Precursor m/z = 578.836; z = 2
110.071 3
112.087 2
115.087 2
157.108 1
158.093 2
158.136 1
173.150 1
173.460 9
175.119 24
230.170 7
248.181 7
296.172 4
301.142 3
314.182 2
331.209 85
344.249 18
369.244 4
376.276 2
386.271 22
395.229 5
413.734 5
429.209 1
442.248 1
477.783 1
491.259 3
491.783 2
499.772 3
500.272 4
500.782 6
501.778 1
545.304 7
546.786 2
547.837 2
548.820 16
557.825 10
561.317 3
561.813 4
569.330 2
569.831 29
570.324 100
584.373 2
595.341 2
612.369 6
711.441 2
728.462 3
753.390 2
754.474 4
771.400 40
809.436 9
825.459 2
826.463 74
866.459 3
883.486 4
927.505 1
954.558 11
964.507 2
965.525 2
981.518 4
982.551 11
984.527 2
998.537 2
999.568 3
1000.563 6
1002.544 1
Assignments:
175.119	y1
331.209	y3
545.304	y5
771.400	y7
386.271	b1
612.369	b3
711.441	b4
826.463	b5
413.734	b5 2+
883.486	b6
442.248	b6 2+
982.551	b7
491.783	b7 2+
157.108	y1-H2O
158.093	y1-NH3
314.182	y3-NH3
429.209	y4-NH3
753.390	y7-H2O
595.341	b3-NH3
809.436	b5-NH3
866.459	b6-NH3
965.525	b7-NH3
584.373	a3
954.558	a7
569.831	precursor-H2O 2+
570.324	precursor-NH3 2+
112.087	immonium R-NH3
230.170	tag ion
Top hit: [TMT6plex]-RPEVDGVR (0.99)
Mods: a TMT 6/10/11-plex tag on the N-terminus | Monoisotopic mass: 1155.6563 Da | Matched intensity: 76% | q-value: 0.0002 | Protein's organism: Homo sapiens | Precursor neutral mass: 1155.657 Da | Stretches of unproven order: P2-E3

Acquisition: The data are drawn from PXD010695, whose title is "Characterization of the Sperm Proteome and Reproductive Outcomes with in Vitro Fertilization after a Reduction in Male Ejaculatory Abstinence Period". Taxon: Homo sapiens. Conditions of this sample: material: sperm from semen; clinical group: normal. Protein cleavage by trypsin. Instrument: Orbitrap Fusion (fragmentation by HCD).